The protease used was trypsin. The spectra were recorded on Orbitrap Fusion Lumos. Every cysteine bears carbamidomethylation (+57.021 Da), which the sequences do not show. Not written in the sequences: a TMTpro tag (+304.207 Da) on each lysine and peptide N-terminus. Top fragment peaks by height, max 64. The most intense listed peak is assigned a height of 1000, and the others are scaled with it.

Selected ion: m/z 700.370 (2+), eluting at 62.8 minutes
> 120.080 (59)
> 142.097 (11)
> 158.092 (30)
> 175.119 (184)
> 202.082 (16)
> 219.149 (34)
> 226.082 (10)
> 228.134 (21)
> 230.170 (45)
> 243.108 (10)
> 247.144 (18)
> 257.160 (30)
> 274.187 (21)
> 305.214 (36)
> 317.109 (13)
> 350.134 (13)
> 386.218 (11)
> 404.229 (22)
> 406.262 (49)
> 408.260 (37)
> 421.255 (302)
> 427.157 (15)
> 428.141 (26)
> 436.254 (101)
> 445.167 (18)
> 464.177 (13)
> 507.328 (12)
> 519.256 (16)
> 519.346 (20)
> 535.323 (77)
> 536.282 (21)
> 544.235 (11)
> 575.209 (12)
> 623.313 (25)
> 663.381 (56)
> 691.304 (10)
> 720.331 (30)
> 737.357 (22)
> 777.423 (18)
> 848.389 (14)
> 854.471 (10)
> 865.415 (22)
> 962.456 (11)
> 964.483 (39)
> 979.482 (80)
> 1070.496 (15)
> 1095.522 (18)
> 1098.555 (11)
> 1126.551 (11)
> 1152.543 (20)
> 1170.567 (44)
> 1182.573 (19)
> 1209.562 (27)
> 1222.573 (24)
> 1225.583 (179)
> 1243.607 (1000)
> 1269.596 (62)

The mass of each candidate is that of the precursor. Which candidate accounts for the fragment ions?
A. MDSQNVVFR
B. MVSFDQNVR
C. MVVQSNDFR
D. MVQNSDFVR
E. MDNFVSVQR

(D)

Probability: 99%
Ions assigned: immonium F 120.080 | y(1)-NH3 158.092 | y(1) 175.119 | int NS 202.082 | int FV-CO 219.149 | int VQ 228.134 | int QN 243.108 | int FV 247.144 | y(2)-NH3 257.160 | y(2) 274.187 | cleaved tag 305.214 | int NSD 317.109 | int SDF 350.134 | y(3)-NH3 404.229 | a(1) 408.260 | y(3) 421.255 | b(1) 436.254 | int QNSD 445.167 | int NSDF 464.177 | a(2) 507.328 | y(4)-NH3 519.256 | b(2) 535.323 | y(4) 536.282 | y(5) 623.313 | b(3) 663.381 | y(6)-NH3 720.331 | y(6) 737.357 | b(4) 777.423 | y(7)-NH3 848.389 | y(7) 865.415 | b(6)-NH3 962.456 | y(8) 964.483 | b(6) 979.482 | a(7) 1098.555 | b(7) 1126.551